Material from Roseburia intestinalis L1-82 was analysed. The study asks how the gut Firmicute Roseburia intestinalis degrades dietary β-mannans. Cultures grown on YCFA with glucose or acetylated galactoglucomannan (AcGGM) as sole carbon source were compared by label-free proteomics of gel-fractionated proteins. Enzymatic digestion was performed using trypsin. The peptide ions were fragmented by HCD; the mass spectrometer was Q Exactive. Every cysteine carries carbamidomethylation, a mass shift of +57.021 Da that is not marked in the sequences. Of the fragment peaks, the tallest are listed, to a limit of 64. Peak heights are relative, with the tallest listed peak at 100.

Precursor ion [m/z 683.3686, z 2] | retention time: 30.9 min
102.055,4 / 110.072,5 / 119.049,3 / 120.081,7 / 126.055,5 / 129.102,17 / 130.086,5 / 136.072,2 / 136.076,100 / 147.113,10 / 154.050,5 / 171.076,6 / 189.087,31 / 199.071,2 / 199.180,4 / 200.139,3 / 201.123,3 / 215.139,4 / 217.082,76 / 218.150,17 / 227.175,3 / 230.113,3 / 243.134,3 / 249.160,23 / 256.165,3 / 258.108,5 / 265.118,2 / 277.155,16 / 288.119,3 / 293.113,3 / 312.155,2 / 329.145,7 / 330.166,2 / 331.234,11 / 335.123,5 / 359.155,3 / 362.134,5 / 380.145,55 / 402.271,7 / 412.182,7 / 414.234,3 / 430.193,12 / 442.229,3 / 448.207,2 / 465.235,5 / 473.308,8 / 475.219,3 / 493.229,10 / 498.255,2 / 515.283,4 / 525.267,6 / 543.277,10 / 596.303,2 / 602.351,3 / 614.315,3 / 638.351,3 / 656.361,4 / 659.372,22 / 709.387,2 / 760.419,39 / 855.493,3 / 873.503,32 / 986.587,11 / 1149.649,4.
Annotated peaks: y1 (147.11), y2 (218.15), y3 (331.23), y4 (402.27), y5 (473.31), y6 (602.35), y7 (659.37), y8 (760.42), y9 (873.50), y10 (986.59), y11 (1149.65), b2 (217.08), b3 (380.15), b4 (493.23), y1-18 (129.10), y1-17 (130.09), y2-18 (200.14), y2-17 (201.12), y9-18 (855.49), b2-18 (199.07), b3-18 (362.13), b4-18 (475.22), a2 (189.09), a4 (465.24), internal LL-28 (199.18), internal LT (215.14), internal LL (227.18), internal YL-28 (249.16), internal AAI (256.17), internal GEA (258.11), internal EY-28 (265.12), internal YL (277.16), internal TGE (288.12), internal EY (293.11), internal GEAA (329.15), internal TGEA (359.16), immonium E (102.06), immonium Y (136.08)
Top hit: SEYLLTGEAAIAK
Probability: 99%
Lower-ranked matches: none
Modified residues: none; Chemical formula: C61H100N14O21; Calculated mass: 1364.7187 Da; Matched intensity: 84%; Bond coverage: 11 of 12